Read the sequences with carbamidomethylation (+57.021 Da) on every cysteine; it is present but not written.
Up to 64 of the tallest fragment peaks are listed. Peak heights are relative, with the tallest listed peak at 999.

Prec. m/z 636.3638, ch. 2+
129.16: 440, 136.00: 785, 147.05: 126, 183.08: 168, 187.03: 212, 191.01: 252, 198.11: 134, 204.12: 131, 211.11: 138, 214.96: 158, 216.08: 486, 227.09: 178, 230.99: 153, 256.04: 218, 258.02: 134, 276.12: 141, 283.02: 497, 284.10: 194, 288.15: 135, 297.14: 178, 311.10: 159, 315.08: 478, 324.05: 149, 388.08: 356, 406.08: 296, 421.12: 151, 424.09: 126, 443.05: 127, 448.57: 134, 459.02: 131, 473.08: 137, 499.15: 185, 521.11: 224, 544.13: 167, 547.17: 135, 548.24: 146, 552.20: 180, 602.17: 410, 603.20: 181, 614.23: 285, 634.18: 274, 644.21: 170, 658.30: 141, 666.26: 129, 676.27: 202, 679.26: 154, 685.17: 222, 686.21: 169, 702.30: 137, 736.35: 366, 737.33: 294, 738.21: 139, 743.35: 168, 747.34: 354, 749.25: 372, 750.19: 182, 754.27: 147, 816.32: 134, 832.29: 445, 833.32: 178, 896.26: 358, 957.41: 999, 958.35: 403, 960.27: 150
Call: SKVPILLDSN[Deamidated]GK (95%)
PTMs: deamidation on N10
Formula: C56H98N14O19
Precursor error: -0.2 ppm
Share of listed intensity explained: 30%
Bonds covered: 8 of 11
Protein match: Transketolase-like (Tery_0721, Q118C1)
Position in protein: 486-497
Taxon: Trichodesmium erythraeum
Observed mass: 1270.713 Da
Residues the ladder does not order: S1-K2, P4-I5, S9-N10
Identified fragments:
129.16: 440 "unknown", 136.00: 785 "unknown", 147.05: 126 "y1", 183.08: 168 "unknown", 187.03: 212 "y2-NH3", 191.01: 252 "unknown", 198.11: 134 "b2-H2O", 204.12: 131 "y2", 211.11: 138 "unknown", 214.96: 158 "unknown", 216.08: 486 "b2", 227.09: 178 "unknown", 230.99: 153 "unknown", 256.04: 218 "unknown", 258.02: 134 "unknown", 276.12: 141 "unknown", 283.02: 497 "unknown", 284.10: 194 "unknown", 288.15: 135 "unknown", 297.14: 178 "b3-H2O", 311.10: 159 "unknown", 315.08: 478 "b3", 324.05: 149 "unknown", 388.08: 356 "y4-H2O", 406.08: 296 "y4", 421.12: 151 "unknown", 424.09: 126 "unknown", 443.05: 127 "unknown", 448.57: 134 "unknown", 459.02: 131 "unknown", 473.08: 137 "unknown", 499.15: 185 "unknown", 521.11: 224 "y5", 544.13: 167 "unknown", 547.17: 135 "unknown", 548.24: 146 "unknown", 552.20: 180 "unknown", 602.17: 410 "unknown", 603.20: 181 "unknown", 614.23: 285 "unknown", 634.18: 274 "y6", 644.21: 170 "unknown", 658.30: 141 "unknown", 666.26: 129 "unknown", 676.27: 202 "unknown", 679.26: 154 "unknown", 685.17: 222 "unknown", 686.21: 169 "unknown", 702.30: 137 "unknown", 736.35: 366 "unknown", 737.33: 294 "unknown", 738.21: 139 "unknown", 743.35: 168 "unknown", 747.34: 354 "y7", 749.25: 372 "unknown", 750.19: 182 "unknown", 754.27: 147 "unknown", 816.32: 134 "unknown", 832.29: 445 "unknown", 833.32: 178 "unknown", 896.26: 358 "unknown", 957.41: 999 "y9", 958.35: 403 "y9 13C", 960.27: 150 "unknown"

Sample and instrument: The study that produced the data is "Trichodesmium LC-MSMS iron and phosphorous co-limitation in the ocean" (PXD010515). The sample material stems from Trichodesmium erythraeum IMS101. Digestion protease: trypsin. MS/MS acquired on Orbitrap Fusion. Fragment masses are of low resolution, good to about 0.5 m/z.